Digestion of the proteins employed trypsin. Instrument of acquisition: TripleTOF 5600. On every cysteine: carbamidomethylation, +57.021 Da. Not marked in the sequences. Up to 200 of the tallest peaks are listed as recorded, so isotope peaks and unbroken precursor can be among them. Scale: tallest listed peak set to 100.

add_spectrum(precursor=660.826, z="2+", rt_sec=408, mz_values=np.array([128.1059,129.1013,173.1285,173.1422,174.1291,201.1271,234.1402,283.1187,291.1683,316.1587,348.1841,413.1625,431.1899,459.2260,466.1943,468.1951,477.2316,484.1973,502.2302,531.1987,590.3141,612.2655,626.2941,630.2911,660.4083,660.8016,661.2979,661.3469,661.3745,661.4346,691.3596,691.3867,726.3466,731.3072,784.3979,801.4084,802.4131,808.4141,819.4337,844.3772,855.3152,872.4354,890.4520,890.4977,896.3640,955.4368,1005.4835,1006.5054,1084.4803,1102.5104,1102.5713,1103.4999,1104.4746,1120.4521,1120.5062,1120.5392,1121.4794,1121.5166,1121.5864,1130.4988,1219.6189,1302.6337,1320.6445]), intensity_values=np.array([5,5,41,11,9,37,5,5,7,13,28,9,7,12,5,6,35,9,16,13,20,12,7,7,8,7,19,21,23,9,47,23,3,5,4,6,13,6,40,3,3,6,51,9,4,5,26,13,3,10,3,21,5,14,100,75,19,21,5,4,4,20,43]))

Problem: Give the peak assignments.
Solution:
234.1402,y2 +SK
291.1683,y3 +G
348.1841,y4 +G
477.2316,y5 +E
590.3141,y6 +I
691.3596,y7 +T
819.4337,y8 +Q
890.4520,y9 +A
1005.4835,y10 +D
1120.5062,y11 +D
201.1271,b2 +TV
731.3072,b7
129.1013,y1-H2O
459.2260,y5-H2O
801.4084,y8-H2O
872.4354,y9-H2O
1102.5104,y11-H2O
1103.4999,y11-NH3
413.1625,b4-H2O
484.1973,b5-H2O
612.2655,b6-H2O
955.4368,b9-H2O
173.1285,a2
1121.5166,y11+i

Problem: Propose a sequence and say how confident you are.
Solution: TVDDAQTIEGGSK
Posterior probability: 0.99
Could also be: none

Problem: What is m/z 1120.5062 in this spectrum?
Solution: m/z 1120.5062: y11, the last 11 residues (DDAQTIEGGSK), charge 1+.

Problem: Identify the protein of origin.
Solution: CX domain-containing protein (A0A0K0EDM3), residues 31 to 43.